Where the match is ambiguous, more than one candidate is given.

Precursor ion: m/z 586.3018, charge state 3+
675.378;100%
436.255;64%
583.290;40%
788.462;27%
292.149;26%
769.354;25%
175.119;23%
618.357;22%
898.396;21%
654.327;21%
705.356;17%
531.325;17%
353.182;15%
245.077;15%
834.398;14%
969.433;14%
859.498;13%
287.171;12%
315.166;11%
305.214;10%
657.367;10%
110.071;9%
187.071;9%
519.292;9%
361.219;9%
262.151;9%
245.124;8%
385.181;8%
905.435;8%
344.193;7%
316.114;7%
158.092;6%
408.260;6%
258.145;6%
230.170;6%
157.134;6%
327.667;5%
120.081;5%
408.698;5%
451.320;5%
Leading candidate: [TMTpro]-MM[Oxidation]ADEALGSGLVSR
Estimated confidence: 0.98
Modified residues: a TMTpro tag on the N-terminus and oxidation on M2
Formula: C66[13C]7H126N18[15N]2O25S2
Monoisotopic mass: 1755.8820 Da
Mass error: +0.9 ppm
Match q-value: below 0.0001
Protein: Delta(3,5)-Delta(2,4)-dienoyl-CoA isomerase, mitochondrial (ECH1, Q13011)
Precursor neutral mass: 1755.884 Da
Residues whose order the peaks leave open: G10-L11
Ion assignments: 158.092: y1-NH3+, 175.119: y1+, 187.071: int(AD), 245.077: int(DE), 245.124: y2-NH3+, 258.145: int(LGS), 262.151: y2+, 305.214: tag ion, 315.166: int(LGSG), 316.114: int(ADE), 344.193: y3-NH3+, 361.219: y3+, 408.260: a1+, 436.255: b1+, 519.292: b2-CH4SO+, 531.325: y5+, 583.290: b2+, 618.357: y6+, 654.327: b3+, 657.367: y7-H2O+, 675.378: y7+, 705.356: b4-CH4SO+, 769.354: b4+, 788.462: y8+, 834.398: b5-CH4SO+, 859.498: y9+, 898.396: b5+, 905.435: b6-CH4SO+, 969.433: b6+

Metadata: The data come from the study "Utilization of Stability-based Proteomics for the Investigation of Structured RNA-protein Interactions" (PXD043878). The sample was prepared from Homo sapiens. Protein cleavage by trypsin. Acquisition: HCD on Orbitrap Exploris 480.